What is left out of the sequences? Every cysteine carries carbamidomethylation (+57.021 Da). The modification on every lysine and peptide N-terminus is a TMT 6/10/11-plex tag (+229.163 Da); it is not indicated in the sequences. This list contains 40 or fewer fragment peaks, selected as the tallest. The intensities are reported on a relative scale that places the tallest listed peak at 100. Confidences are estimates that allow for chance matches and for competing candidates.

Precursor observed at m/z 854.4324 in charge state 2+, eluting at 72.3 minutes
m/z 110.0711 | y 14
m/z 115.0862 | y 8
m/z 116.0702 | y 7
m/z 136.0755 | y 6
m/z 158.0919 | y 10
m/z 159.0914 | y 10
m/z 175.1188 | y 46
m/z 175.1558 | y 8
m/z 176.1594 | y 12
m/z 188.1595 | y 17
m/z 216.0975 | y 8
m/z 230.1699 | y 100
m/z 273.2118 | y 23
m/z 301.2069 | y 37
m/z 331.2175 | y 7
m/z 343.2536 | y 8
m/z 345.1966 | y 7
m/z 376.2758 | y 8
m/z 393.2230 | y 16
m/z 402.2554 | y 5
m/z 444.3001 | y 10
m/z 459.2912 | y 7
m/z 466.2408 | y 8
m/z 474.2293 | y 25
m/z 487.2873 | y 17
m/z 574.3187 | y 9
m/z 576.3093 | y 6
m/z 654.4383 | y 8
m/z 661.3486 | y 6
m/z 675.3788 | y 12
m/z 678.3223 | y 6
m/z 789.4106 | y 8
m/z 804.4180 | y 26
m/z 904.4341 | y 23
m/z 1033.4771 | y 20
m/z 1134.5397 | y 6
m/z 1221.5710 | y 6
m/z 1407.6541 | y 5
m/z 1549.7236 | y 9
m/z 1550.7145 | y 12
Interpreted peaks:
- y1, 175.12
- y5, 576.31
- y6, 675.38
- y7, 804.42
- y10, 1134.54
- y11, 1221.57
- y12, 1407.65
- b1, 301.21
- b2, 487.29
- b3, 574.32
- b4, 661.35
- b5, 789.41
- b6, 904.43
- b7, 1033.48
- y1-NH3, 158.09
- a1, 273.21
- a2, 459.29
- internal SQ, 216.10
- imm. W, 159.09
- whole tag, 230.17
Top hit: AWSSQDEVSTNVR, 99%
Molecular formula: C69[13C]4H115N20[15N]O26; Theoretical neutral mass: 1706.8427 Da; Error: +4.4 ppm; Share of listed intensity explained: 66%; Bonds covered: 9 of 12; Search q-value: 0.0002; Taxon: Homo sapiens; Precursor neutral mass: 1706.850 Da; Residues the ladder does not order: S9-V12

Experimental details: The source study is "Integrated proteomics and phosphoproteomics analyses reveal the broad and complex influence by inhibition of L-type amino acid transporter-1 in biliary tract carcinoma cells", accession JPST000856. The sample is from Homo sapiens. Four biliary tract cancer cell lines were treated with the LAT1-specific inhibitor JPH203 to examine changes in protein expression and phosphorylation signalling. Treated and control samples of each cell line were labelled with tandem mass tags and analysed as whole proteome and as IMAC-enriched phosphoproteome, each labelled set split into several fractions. Sample details: strain: KKU-213; material: biliary tract cancer cells; extract: whole proteome. Peptides were produced with trypsin as the protease. Acquired on Q Exactive.